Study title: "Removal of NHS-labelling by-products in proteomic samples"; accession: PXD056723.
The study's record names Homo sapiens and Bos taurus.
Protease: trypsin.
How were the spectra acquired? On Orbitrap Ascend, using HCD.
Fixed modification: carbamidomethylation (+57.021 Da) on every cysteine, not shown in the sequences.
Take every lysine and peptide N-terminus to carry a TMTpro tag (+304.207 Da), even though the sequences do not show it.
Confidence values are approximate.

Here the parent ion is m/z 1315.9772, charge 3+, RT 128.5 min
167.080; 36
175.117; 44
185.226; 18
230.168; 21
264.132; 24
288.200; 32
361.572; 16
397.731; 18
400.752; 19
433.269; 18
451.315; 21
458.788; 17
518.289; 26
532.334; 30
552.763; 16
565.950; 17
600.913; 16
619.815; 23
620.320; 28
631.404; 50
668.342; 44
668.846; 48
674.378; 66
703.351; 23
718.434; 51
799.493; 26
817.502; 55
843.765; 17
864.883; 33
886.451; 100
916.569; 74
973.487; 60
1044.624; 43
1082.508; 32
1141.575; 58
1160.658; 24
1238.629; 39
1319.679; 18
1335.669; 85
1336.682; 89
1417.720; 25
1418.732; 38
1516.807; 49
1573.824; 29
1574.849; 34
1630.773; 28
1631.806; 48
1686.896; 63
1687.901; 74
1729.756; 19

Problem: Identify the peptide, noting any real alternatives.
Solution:
1. QVVSVVQDEEVGLPFEASPES(ph)PPPASPDGVTEIR (0.90)
2. QVVSVVQDEEVGLPFEAS(ph)PESPPPASPDGVTEIR (0.10)
Too few site-determining ions to place the modification firmly.

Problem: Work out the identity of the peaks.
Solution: 175.117 -> y1; 288.200 -> y2; 433.269 -> b1; 518.289 -> y4; 532.334 -> b2; 619.815 -> y12^2+; 620.320 -> y12^2+ isotope; 631.404 -> b3; 668.342 -> y13^2+; 668.846 -> y13^2+ isotope; 674.378 -> y6; 718.434 -> b4; 799.493 -> b5-H2O; 817.502 -> b5; 864.883 -> y16^2+; 886.451 -> y8; 916.569 -> b6; 973.487 -> y9; 1044.624 -> b7; 1141.575 -> y11; 1238.629 -> y12; 1335.669 -> y13; 1336.682 -> y13 isotope; 1516.807 -> b11; 1573.824 -> b12; 1686.896 -> b13; 1687.901 -> b13 isotope

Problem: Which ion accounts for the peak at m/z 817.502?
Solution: The peak at m/z 817.502 is b5: the first 5 residues (QVVSV), charge 1+.